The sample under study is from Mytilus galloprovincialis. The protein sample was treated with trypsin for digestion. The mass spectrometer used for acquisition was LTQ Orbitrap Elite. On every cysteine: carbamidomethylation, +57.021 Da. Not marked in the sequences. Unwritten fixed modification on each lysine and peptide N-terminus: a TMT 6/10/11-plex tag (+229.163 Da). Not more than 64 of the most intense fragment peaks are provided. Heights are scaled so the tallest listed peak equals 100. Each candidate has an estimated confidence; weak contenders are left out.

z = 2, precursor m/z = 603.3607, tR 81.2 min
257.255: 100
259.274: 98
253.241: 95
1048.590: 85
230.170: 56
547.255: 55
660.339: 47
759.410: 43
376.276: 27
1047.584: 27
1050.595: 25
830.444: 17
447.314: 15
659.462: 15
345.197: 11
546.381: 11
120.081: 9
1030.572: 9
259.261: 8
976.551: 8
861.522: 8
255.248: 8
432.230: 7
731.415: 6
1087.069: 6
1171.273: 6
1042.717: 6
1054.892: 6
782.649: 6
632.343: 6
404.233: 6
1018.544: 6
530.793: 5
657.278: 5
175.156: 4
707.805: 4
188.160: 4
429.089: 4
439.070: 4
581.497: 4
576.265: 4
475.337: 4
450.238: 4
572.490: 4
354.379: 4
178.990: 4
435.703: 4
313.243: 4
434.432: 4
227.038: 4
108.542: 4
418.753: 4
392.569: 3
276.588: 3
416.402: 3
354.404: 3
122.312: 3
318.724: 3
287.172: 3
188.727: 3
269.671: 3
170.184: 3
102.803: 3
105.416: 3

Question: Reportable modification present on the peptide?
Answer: No, nothing to report.

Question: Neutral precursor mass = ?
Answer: 1204.707 Da. Working: subtract the proton mass 1.00728 from the m/z, then multiply by 2.

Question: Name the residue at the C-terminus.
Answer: K, that is, lysine.

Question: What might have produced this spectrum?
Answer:
  DSDLVAK - 0.99

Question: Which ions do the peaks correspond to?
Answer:
230.170  intact tag
345.197  b1+
376.276  y1+
404.233  a2+
432.230  b2+
447.314  y2+
546.381  y3+
547.255  b3+
632.343  a4+
659.462  y4+
660.339  b4+
731.415  a5+
759.410  b5+
830.444  b6+
861.522  y6+